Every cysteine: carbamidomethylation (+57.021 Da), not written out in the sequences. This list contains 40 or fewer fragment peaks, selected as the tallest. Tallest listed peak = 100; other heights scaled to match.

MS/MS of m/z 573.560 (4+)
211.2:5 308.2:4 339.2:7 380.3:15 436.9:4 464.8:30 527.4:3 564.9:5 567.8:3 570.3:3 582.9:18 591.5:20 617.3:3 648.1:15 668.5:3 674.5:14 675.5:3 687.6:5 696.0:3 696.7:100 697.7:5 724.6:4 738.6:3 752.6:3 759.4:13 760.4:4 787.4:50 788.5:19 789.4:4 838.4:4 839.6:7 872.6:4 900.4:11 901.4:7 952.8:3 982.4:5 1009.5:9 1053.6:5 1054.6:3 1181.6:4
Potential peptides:
1) LMRSEGIIPIQAGSNKYASQK (0.99)
Modifications: none
Monoisotopic mass: 2290.2104 Da
Explained intensity: 76%
Cleavages seen: 10 of 20
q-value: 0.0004
Organism: Caenorhabditis elegans
Explained peaks:
211.2 5 ?
308.2 4 ?
339.2 7 ?
380.3 15 ?
436.9 4 ?
464.8 30 y13³⁺
527.4 3 y10²⁺
564.9 5 ?
567.8 3 ?
570.3 3 ?
582.9 18 ?
591.5 20 y11²⁺
617.3 3 b5
648.1 15 y12²⁺
668.5 3 ?
674.5 14 b6
675.5 3 b6 M+1
687.6 5 ?
696.0 3 ?
696.7 100 y13²⁺
697.7 5 ?
724.6 4 ?
738.6 3 ?
752.6 3 ?
759.4 13 a7
760.4 4 ?
787.4 50 b7
788.5 19 b7 M+1
789.4 4 ?
838.4 4 y7
839.6 7 b16-H2O²⁺
872.6 4 ?
900.4 11 b8
901.4 7 b8 M+1
952.8 3 ?
982.4 5 y9
1009.5 9 b19²⁺
1053.6 5 y10
1054.6 3 y10 M+1
1181.6 4 y11

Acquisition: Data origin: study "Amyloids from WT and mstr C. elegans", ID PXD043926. This sample is of Caenorhabditis elegans origin. The sample: strain: N2; genotype: wild type; material: whole worms; time: young adult; extract: amyloid enrichment (water-recovered, NaCl-precipitated insoluble fraction). Enzymatic digestion was performed using trypsin. MS2 spectra: HCD, acquired on Orbitrap Fusion Lumos. Fragment m/z values are accurate only to about 0.5.